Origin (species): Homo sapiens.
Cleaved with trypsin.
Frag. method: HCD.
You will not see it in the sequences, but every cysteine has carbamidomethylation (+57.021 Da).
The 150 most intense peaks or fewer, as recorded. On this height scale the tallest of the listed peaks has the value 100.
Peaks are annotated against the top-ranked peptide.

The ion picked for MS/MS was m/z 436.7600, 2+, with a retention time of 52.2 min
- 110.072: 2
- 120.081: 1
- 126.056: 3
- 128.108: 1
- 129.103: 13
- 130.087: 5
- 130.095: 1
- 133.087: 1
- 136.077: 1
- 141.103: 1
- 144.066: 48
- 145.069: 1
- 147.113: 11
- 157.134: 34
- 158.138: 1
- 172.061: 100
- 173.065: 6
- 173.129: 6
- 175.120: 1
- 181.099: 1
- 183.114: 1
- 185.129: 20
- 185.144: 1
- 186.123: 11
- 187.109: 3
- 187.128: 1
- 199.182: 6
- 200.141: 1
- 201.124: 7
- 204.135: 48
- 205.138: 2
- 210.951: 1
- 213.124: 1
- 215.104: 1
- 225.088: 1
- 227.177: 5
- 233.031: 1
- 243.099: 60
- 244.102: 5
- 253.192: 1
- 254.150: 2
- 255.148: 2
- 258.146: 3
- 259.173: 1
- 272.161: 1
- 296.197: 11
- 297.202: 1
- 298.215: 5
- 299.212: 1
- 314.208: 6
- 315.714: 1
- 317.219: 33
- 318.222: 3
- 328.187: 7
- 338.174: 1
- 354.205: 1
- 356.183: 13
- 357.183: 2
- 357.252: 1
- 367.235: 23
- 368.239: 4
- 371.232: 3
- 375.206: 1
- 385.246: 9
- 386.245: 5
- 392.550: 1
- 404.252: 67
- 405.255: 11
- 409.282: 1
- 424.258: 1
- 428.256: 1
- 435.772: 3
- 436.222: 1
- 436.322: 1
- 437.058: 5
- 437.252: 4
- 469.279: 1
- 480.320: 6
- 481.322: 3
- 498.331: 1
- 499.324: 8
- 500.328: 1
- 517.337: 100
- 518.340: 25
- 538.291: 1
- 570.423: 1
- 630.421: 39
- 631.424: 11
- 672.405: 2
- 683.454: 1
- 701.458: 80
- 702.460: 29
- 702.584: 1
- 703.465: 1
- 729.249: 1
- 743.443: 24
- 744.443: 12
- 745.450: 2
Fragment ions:
y1-H2O 129.103
y1-NH3 130.087
a1 144.066
a1 iso1 145.069
y1 147.113
int. AL-CO 157.134
int. AL-CO iso1 158.138
b1 172.061
b1 iso1 173.065
int. LS-CO 173.129
int. LS-H2O 183.114
int. AL 185.129
y2-H2O 186.123
y2-NH3 187.109
y2-H2O iso1 187.128
int. LL-CO 199.182
int. LS 201.124
y2 204.135
y2 iso1 205.138
a2 215.104
b2-H2O 225.088
int. LL 227.177
b2 243.099
b2 iso1 244.102
int. SIG 258.146
y5++ 259.173
int. LLS-H2O 296.197
int. LLS-H2O iso1 297.202
int. ALL 298.215
int. LLS 314.208
y6++ 315.714
y3 317.219
y3 iso1 318.222
a3 328.187
b3-H2O 338.174
b3 356.183
b3 iso1 357.183
int. LSIG 371.232
int. ALLS 385.246
y4-H2O 386.245
y4 404.252
y4 iso1 405.255
y5-H2O 499.324
y5-H2O iso1 500.328
y5 517.337
y5 iso1 518.340
b5-H2O 538.291
y6 630.421
y6 iso1 631.424
y7-H2O 683.454
y7 701.458
y7 iso1 702.460
y7 iso2 703.465
Proposed peptide: (ac)-EALLSIGK
Match probability: 0.99
Modifications: acetylation on the N-terminus
Monoisotopic mass: 871.5015 Da
Precursor mass error: +4.5 ppm
Share of listed intensity explained: 87%
Backbone bonds with an ion: 7 of 7
Protein: Protein FAM136A (FAM136A, Q96C01)
Location: 131-138
Protein's organism: Homo sapiens
Order taken from the database: none